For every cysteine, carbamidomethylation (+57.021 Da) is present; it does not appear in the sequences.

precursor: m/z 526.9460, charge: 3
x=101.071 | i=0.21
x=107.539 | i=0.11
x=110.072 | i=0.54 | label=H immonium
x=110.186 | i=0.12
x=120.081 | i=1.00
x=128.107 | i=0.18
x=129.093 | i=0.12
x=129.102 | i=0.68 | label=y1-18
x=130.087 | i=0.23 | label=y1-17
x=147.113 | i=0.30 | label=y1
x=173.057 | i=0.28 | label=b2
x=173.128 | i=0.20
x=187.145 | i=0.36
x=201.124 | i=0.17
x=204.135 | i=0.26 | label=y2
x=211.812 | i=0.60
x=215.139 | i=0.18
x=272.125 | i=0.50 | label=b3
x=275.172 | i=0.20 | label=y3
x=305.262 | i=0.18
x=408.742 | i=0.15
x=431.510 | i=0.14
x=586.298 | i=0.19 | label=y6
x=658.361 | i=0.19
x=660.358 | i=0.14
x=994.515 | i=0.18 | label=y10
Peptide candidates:
- DGVVTLTGHLSSHAGK (90%)
Modifications: none
Theoretical neutral mass: 1577.8162 Da
Intensity explained: 45%
Cleavages seen: 7 of 15
Source protein: BON domain-containing protein (osmY3, Q0KA54)
Residues: 32-47
Taxon: Cupriavidus necator
Observed mass: 1577.816 Da
Stretches of unproven order: D1-G2, V4-L6, T7-L10, S11-H13

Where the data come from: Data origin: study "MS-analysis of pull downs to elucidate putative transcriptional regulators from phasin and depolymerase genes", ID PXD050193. Sample organism: Cupriavidus necator H16. Biotinylated promoter DNA on streptavidin magnetic beads pulled down proteins from French-press lysates. Eluates were separated by SDS-PAGE, then in-gel reduced, alkylated and trypsin-digested, and desalted on C18 StageTips. Analysis used a 50 cm C18 nanoLC column on a Q Exactive HF, DDA top10 HCD. The sample: strain: Re2058/pCB113 (derived from H16); material: promoter pull-down eluate from crude protein extract; medium: mineral salts medium with canola oil and urea; treatment: promoter DNA pull-down. The digesting enzyme was trypsin. Which instrument? Q Exactive HF. Multiply charged fragments may be listed at their singly charged m/z, since the data were charge-deconvoluted.